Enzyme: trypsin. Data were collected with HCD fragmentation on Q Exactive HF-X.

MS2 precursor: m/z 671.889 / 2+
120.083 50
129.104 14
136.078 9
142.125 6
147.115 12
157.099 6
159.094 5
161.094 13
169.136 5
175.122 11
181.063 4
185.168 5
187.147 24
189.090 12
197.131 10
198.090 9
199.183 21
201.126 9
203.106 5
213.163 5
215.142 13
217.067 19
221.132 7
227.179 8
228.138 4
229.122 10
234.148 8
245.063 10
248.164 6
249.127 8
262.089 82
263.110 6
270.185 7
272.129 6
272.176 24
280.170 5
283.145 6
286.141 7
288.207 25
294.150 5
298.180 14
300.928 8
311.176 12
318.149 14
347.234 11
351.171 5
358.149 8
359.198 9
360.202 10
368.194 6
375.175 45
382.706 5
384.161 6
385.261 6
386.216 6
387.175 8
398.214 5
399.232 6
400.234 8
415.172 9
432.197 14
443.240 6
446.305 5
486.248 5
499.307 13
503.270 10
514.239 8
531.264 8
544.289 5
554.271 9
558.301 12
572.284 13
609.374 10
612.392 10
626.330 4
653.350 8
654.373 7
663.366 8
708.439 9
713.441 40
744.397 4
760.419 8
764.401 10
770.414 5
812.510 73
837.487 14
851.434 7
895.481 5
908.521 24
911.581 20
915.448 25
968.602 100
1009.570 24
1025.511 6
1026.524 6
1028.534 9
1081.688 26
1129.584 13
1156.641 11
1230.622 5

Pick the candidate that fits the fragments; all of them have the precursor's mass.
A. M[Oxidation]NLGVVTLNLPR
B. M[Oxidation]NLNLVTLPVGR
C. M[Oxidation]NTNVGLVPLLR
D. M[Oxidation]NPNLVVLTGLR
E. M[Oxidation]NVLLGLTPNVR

M[Oxidation]NLGVVTLNLPR, candidate A. How many b and y ions match? 14 for A, 5 for B, 4 for C, 4 for D and 3 for E.

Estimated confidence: 0.99
Ion assignments:
  175.122 y1
  198.090 b2-CH4SO
  245.063 b2-NH3
  262.089 b2
  270.185 internal-LGV
  272.176 y2
  311.176 b3-CH4SO
  358.149 b3-NH3
  375.175 b3
  385.261 y3
  415.172 b4-NH3
  432.197 b4
  499.307 y4
  503.270 a5
  514.239 b5-NH3
  531.264 b5
  612.392 y5
  713.441 y6
  812.510 y7
  911.581 y8
  968.602 y9
  1081.688 y10